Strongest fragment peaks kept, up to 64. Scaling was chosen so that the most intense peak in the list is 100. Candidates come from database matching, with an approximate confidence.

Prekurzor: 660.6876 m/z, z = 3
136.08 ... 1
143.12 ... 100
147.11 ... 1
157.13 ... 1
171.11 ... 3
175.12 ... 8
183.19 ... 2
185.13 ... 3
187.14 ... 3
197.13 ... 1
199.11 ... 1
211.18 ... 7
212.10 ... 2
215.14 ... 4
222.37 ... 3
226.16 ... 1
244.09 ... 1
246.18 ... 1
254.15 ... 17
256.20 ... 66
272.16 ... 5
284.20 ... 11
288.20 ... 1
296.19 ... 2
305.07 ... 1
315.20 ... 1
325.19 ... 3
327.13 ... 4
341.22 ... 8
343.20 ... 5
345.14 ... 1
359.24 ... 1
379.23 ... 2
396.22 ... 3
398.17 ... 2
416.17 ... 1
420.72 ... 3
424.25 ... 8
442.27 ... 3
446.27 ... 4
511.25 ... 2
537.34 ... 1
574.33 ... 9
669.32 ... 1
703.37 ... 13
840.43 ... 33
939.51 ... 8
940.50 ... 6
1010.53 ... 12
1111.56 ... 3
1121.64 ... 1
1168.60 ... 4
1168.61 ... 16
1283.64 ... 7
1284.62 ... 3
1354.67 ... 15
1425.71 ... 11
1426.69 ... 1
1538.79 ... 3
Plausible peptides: {"[+57.0215]-ILGTLAADGTAVHEQSALR": "90%"}
Mass error: -1.3 ppm
Backbone bonds with an ion: 17 of 18
Assigned peaks:
* 175.12 = y1
* 288.20 = y2
* 359.24 = y3
* 446.27 = y4
* 574.33 = y5
* 703.37 = y6
* 840.43 = y7
* 420.72 = y7(2+)
* 939.51 = y8
* 1010.53 = y9
* 1168.61 = y11
* 1283.64 = y12
* 1354.67 = y13
* 1425.71 = y14
* 1538.79 = y15
* 171.11 = b1
* 284.20 = b2
* 341.22 = b3
* 442.27 = b4
* 669.32 = y13-NH3(2+)
* 424.25 = b4-H2O
* 537.34 = b5-H2O
* 143.12 = a1
* 256.20 = a2
* 157.13 = internal LA-CO
* 185.13 = internal LA
* 187.14 = internal TL-CO
* 197.13 = internal TL-H2O
* 215.14 = internal TL
* 244.09 = internal ADG
* 254.15 = internal LGT-H2O
* 272.16 = internal LGT
* 327.13 = internal EQS-H2O
* 343.20 = internal GTLA
* 345.14 = internal EQS
* 416.17 = internal EQSA

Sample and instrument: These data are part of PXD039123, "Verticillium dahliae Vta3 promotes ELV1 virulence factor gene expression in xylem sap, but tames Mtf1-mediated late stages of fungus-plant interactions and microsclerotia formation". The sample was taken from Verticillium dahliae JR2. The sample: strain: JR2; material: mycelium; medium: potato dextrose medium; time: 5 days growth; extract: GFP-Trap pull-down eluate. Enzymatic digestion was performed using trypsin. Instrument for these spectra: Q Exactive HF. Fragment m/z values are singly charged equivalents where a charge could be assigned, and as recorded otherwise.